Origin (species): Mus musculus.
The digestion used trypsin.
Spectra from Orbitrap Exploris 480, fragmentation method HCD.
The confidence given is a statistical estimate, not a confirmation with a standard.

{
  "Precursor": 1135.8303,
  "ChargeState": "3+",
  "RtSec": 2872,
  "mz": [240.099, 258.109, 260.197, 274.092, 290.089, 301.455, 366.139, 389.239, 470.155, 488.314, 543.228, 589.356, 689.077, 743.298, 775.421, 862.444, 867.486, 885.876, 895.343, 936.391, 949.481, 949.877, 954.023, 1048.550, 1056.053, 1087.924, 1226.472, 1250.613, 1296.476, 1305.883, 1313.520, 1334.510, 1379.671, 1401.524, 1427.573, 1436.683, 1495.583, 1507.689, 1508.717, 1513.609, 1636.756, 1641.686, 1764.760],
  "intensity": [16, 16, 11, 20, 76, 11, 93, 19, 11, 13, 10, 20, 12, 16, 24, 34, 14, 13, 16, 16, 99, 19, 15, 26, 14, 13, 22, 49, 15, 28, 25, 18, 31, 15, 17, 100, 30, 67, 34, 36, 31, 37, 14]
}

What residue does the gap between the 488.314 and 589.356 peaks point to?
The two peaks differ by 101.042; this matches threonine (T), residue mass 101.048.

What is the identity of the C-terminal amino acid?
Lysine, i.e. K.

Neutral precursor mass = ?
A neutral mass of 3404.469 Da follows from (m/z − 1.00728) × 3.

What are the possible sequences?
GQDNQDSSHQESSLQQEAGEDSVSSGETVELK
Chance of being right: 99%
Alternative assignments: n/a

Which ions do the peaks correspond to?
| m/z | ion |
|---|---|
| 240.099 | internal-QE-H2O |
| 258.109 | internal-QE |
| 260.197 | y(2) |
| 389.239 | y(3) |
| 488.314 | y(4) |
| 589.356 | y(5) |
| 775.421 | y(7) |
| 862.444 | y(8) |
| 949.481 | y(9) |
| 949.877 | b(17)(2+) |
| 1048.550 | y(10) |
| 1226.472 | b(11) |
| 1250.613 | y(12) |
| 1296.476 | b(12)-NH3 |
| 1313.520 | b(12) |
| 1379.671 | y(13) |
| 1436.683 | y(14) |
| 1495.583 | b(14)-H2O |
| 1507.689 | y(15) |
| 1513.609 | b(14) |
| 1636.756 | y(16) |
| 1641.686 | b(15) |